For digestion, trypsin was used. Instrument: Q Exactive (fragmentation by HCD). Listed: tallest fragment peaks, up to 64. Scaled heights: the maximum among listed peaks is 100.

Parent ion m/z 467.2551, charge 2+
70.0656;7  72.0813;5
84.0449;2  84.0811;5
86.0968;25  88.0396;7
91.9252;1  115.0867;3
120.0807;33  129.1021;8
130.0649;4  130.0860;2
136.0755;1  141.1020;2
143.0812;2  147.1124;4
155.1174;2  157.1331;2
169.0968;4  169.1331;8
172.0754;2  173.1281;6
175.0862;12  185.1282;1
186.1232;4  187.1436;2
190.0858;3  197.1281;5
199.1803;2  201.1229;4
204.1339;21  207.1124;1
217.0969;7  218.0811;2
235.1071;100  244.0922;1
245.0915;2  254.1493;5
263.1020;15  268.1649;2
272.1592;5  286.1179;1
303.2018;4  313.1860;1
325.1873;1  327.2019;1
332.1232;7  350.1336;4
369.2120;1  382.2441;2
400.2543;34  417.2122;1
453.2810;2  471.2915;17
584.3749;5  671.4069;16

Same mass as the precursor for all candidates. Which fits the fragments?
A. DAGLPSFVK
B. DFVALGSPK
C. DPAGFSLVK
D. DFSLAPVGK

Answer: D, DFSLAPVGK.

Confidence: 99%
Ions assigned: y1 147.1124, y2 204.1339, y3 303.2018, y4 400.2543, y5 471.2915, y6 584.3749, y7 671.4069, b2 263.1020, b3 350.1336, y1-H2O 129.1021, y1-NH3 130.0860, y2-H2O 186.1232, y4-H2O 382.2441, y7-H2O^2+ 327.2019, b2-H2O 245.0915, b3-H2O 332.1232, a1 88.0396, a2 235.1071, AP-CO internal 141.1020, LA-CO internal 157.1331, AP internal 169.0968, PV-CO internal 169.1331, SL-CO internal 173.1281, LA internal 185.1282, PV internal 197.1281, SL internal 201.1229, PVG internal 254.1493, APV internal 268.1649, SLA internal 272.1592, APVG internal 325.1873, SLAP internal 369.2120, immonium P 70.0656, immonium V 72.0813, immonium K-NH3 84.0811, immonium L/I 86.0968, immonium F 120.0807